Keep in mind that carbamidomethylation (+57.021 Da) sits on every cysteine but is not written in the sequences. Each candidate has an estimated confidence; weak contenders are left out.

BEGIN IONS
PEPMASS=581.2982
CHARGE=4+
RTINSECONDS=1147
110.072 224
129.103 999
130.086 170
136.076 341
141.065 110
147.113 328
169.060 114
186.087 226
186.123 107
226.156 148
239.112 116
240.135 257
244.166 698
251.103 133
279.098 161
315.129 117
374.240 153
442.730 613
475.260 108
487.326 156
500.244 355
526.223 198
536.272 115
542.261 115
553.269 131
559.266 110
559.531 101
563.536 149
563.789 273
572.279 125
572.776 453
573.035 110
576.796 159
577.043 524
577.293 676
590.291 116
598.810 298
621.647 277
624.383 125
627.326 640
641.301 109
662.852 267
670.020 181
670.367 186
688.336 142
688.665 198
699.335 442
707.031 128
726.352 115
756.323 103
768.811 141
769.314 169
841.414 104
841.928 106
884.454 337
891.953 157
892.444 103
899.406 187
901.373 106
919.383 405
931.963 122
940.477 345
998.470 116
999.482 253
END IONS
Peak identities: y1 +K (147.11) | y3 +NL (374.24) | y4 +I (487.33) | y4++ (244.17) | y5 +H (624.38) | y10++ (598.81) | y11++ +K (662.85) | y12+++ +V (475.26) | y15++ +TEE (891.95) | y16++ +P (940.48) | y16+++ (627.33) | y17+++ +K (670.02) | y19++++ +NE (563.54) | b2 +AN (186.09) | b3 +E (315.13) | b8 (899.41) | b9 +V (998.47) | b10++ +K (563.79) | b18+++ (688.34) | y1-H2O (129.10) | y1-NH3 (130.09) | y10-NH3++ (590.29) | y16-NH3++ (931.96) | b2-NH3 (169.06) | p-H2O++++ (576.80) | p-NH3++++ (577.04) | internal KP (226.16) | immonium H (110.07) | p-NH3++++ isotope (577.29) | b18+++ isotope (688.67)
Peptide: ANEKPTEEVKTENNNHINLK - 99%
Modifications: none; Monoisotopic mass: 2321.1612 Da; Share of listed intensity explained: 55%; Measured neutral mass: 2321.164 Da; Order not fixed by the main ion series: T6-E8, T11-N15

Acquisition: Sample details: run type: standard. Acquired with HCD fragmentation. Material: synthetic peptides.